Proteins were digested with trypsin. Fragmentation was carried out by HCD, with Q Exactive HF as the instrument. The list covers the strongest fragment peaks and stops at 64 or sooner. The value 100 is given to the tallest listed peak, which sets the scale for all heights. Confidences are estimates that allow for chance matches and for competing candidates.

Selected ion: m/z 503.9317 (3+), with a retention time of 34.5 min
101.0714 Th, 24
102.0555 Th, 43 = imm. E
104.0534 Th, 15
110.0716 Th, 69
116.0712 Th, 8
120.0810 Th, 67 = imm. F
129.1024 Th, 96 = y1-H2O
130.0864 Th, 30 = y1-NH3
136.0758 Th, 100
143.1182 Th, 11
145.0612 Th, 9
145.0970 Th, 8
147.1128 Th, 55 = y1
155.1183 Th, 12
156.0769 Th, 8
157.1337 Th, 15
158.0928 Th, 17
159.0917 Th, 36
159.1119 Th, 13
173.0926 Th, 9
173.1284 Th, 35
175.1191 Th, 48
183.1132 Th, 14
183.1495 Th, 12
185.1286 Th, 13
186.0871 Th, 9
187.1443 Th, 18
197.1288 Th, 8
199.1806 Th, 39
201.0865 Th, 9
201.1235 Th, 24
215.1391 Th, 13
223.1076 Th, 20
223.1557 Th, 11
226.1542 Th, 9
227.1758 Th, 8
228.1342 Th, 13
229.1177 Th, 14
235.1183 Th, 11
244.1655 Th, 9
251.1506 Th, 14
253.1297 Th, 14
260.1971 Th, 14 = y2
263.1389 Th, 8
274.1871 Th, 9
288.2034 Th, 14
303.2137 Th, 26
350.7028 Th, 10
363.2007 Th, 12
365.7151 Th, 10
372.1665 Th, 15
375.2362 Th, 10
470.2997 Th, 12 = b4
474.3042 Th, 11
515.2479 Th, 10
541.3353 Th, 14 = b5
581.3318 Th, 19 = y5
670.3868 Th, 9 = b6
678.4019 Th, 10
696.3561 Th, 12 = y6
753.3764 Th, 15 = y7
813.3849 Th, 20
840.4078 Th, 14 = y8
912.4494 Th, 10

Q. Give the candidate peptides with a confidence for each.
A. {"KVEIAESGDSSFIK": 0.99}

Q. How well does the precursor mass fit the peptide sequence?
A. By calculation the m/z is 503.9314, which means an error of +0.7 ppm.